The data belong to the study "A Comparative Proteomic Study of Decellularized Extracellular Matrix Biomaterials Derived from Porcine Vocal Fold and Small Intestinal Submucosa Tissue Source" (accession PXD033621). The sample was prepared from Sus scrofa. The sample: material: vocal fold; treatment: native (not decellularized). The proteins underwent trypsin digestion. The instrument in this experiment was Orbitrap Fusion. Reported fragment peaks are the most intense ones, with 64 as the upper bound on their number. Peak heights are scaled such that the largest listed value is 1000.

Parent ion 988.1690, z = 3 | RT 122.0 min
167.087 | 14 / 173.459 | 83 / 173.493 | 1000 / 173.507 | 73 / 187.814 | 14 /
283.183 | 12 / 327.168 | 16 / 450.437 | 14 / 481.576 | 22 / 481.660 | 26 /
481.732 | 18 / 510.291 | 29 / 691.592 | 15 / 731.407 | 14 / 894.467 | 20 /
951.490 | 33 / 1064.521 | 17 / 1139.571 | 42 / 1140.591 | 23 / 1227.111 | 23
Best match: IDPLAPLDKVC[+58.0055]LLGC[+58.0055]GVSTGYGAAVNTAK
How sure: about even
Peak labels:
y8: 731.407
y9: 894.467
y10: 951.490
y12: 1139.571
y21++: 1064.521
y24++: 1227.111
b5: 510.291